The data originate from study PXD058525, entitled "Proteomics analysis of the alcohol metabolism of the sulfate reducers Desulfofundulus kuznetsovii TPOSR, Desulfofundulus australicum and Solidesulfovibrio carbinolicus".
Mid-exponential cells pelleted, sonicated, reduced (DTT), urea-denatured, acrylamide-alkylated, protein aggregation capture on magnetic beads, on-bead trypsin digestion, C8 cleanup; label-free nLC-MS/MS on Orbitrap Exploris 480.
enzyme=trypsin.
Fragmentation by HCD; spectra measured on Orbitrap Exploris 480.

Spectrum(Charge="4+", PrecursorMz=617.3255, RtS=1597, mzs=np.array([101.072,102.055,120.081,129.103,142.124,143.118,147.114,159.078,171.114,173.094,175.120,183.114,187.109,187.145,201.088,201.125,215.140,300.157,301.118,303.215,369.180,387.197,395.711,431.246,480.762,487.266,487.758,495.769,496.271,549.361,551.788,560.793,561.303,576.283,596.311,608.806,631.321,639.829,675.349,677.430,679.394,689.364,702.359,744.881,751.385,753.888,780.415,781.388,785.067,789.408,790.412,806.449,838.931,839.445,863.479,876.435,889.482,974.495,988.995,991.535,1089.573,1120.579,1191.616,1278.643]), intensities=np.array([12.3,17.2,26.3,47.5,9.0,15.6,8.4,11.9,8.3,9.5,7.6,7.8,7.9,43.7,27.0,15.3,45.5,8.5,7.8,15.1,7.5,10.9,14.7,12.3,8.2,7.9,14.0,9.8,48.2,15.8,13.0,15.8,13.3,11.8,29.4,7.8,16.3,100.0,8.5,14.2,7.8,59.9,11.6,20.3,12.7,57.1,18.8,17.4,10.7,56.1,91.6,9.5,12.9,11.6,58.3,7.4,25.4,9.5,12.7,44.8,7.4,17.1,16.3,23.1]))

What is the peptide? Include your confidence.
LTFKDGQVAEVSAEQGEQFVRK, 99%

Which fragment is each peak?
101.072 -> Q immonium, 102.055 -> E immonium, 120.081 -> F immonium, 129.103 -> y1-H2O, 143.118 -> internal-VA-CO, 147.114 -> y1, 159.078 -> internal-SA, 171.114 -> internal-VA, 173.094 -> internal-AE-CO, 187.109 -> internal-VS, 187.145 -> a2, 201.088 -> internal-AE, 215.140 -> b2, 300.157 -> internal-VAE, 301.118 -> internal-DGQ, 303.215 -> y2, 387.197 -> b7-NH3(2+), 395.711 -> b7(2+), 480.762 -> b9(2+), 487.266 -> y8-H2O(2+), 487.758 -> y8-NH3(2+), 496.271 -> y8(2+), 551.788 -> y9-H2O(2+), 560.793 -> y9(2+), 596.311 -> y10(2+), 631.321 -> y11-NH3(2+), 639.829 -> y11(2+), 689.364 -> y12(2+), 702.359 -> y19(3+), 744.881 -> y13-H2O(2+), 751.385 -> y20(3+), 753.888 -> y13(2+), 785.067 -> y21(3+), 789.408 -> y14(2+), 790.412 -> b7, 806.449 -> y6, 838.931 -> y15(2+), 863.479 -> y7, 889.482 -> b8, 988.995 -> y18(2+), 991.535 -> y8, 1089.573 -> b10, 1120.579 -> y9, 1191.616 -> y10, 1278.643 -> y11

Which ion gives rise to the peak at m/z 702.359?
The peak at m/z 702.359 is the ion y19(3+), which here means the last 19 residues (KDGQVAEVSAEQGEQFVRK), charge 3+.

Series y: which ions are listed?
y1, y2, y6, y7, y8, y9, y10, y11, y12, y13, y14, y15, y18, y19, y20 and y21.

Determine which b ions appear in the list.
b2, b7, b8, b9 and b10.